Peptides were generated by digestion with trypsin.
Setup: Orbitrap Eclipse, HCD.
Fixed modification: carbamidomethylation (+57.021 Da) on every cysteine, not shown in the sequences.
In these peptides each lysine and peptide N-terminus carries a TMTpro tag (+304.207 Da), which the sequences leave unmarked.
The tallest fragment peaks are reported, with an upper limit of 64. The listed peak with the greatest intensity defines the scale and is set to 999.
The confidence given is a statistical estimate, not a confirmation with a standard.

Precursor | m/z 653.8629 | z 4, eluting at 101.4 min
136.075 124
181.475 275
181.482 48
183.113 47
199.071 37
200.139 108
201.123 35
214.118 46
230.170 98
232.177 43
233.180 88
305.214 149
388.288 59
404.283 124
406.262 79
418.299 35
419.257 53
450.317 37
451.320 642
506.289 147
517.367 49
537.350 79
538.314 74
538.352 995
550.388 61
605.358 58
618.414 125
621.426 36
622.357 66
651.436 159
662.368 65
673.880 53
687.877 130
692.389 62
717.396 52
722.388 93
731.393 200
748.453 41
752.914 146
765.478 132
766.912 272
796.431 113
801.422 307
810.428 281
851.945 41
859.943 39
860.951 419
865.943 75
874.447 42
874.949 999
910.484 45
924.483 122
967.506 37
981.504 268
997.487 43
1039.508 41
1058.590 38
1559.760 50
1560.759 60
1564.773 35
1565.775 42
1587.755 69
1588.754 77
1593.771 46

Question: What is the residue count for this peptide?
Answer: Length: 19 residues.

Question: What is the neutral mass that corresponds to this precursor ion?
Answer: 2611.422 Da, obtained as 4 × (m/z − 1.00728).

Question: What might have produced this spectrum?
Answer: NSVSINRPAMSASEVNISK
Estimated confidence: 99%

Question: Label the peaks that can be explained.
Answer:
ion	m/z
b(14)²⁺	874.949
y(2)	538.352
y(1)	451.320
b(13)-H2O²⁺	801.422
b(13)²⁺	810.428
b(12)²⁺	766.912
b(16)²⁺	981.504
b(11)²⁺	731.393
y(3)	651.436
tag ion	305.214
b(2)	506.289
y(4)	765.478
b(10)²⁺	687.877
b(15)²⁺	924.483
b(11)-H2O²⁺	722.388
b(14)-H2O²⁺	865.943
b(7)²⁺	538.314
b(9)²⁺	622.357
b(4)	692.389
b(3)	605.358
b(1)	419.257
internal SI-H2O	183.113
internal VN	214.118
y(4)-NH3	748.453
b(7)-NH3	1058.590
internal SI	201.123

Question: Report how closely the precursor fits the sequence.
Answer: -0.9 ppm, based on a calculated m/z of 653.8635.

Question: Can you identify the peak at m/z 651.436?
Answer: m/z 651.436, ion y(3), the last 3 residues (ISK), charge 1+.